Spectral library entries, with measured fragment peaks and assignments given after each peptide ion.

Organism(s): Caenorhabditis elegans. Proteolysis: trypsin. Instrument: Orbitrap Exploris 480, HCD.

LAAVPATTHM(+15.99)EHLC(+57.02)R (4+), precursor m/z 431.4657
[120.080,559]
[129.067,81]
[129.101,743]
[130.085,397]
[136.075,282]
[141.101,262]
[143.081,180]
[143.117,513]
[147.112,545]
[157.132,500] "a2"
[159.076,110]
[159.091,814]
[166.060,87]
[169.096,243]
[170.059,160]
[171.112,174]
[175.118,261] "y1"
[185.127,330] "b2"
[187.107,115]
[197.127,107]
[201.122,129]
[224.117,130]
[240.133,86]
[256.165,137] "b3"
[307.117,145]
[324.144,324]
[336.691,94]
[337.663,474]
[345.201,1000]
[390.195,103]
[396.165,82]
[422.189,875] "y6-H2O^2"
[435.540,293]
[436.208,136]
[448.234,113] "y3"
[450.871,166]
[456.874,643] "y11^3"
[459.290,83]
[467.719,89] "y7-CH4SO^2"
[499.718,121] "y7^2"
[537.263,567] "y14^3"
[547.283,151]
[548.316,209]
[550.241,151] "y8^2"
[568.238,87]
[568.766,241] "y9-CH4SO^2"
[585.280,180]
[600.763,297] "y9^2"
[604.286,238] "y10-CH4SO^2"
[636.279,351] "y10^2"
[652.807,467] "y11-CH4SO^2"
[658.308,90]
[674.322,472]
[675.335,307]
[675.804,105] "y11-H2O^2"
[676.304,136] "y11-NH3^2"
[684.808,716] "y11^2"
[697.272,141]
[714.328,146] "y5"
[749.357,189]
[762.398,127]
[797.370,133] "y6-CH4SO"
[802.379,95]
[861.359,118] "y6"
Estimated confidence: 99%

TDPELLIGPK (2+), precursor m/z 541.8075
[120.080,406]
[129.065,89]
[129.102,289] "y1-H2O"
[136.075,127]
[147.113,119] "y1"
[157.133,185]
[169.132,110]
[171.076,265]
[171.112,97]
[175.118,303]
[185.127,138]
[189.086,207] "a2"
[191.618,178]
[199.107,133]
[217.081,193] "b2"
[227.102,188]
[240.607,178]
[272.165,235]
[301.185,147] "y3"
[324.669,354]
[338.666,95]
[340.184,106] "internal PEL"
[359.204,183]
[373.682,92]
[382.229,167]
[414.269,74] "y4"
[421.254,195]
[433.768,1000] "y8^2"
[437.207,101]
[446.205,79]
[446.274,145]
[495.740,111]
[503.946,106]
[504.283,98]
[509.624,372]
[509.955,528]
[510.289,236]
[515.622,468]
[515.957,350]
[516.291,135]
[527.355,127] "y5"
[536.278,186]
[536.610,97]
[562.807,89]
[600.333,248]
[602.802,94]
[603.288,79]
[635.345,293]
[640.431,305] "y6"
[641.452,87]
[644.372,82]
[683.379,212]
[701.390,367]
[713.416,447]
[734.416,230]
[769.477,225] "y7"
[796.471,428]
[812.488,238]
[814.483,327]
[862.460,75]
[863.451,86]
[866.530,380] "y8"
[899.385,156]
[949.504,224]
Estimated confidence: 99%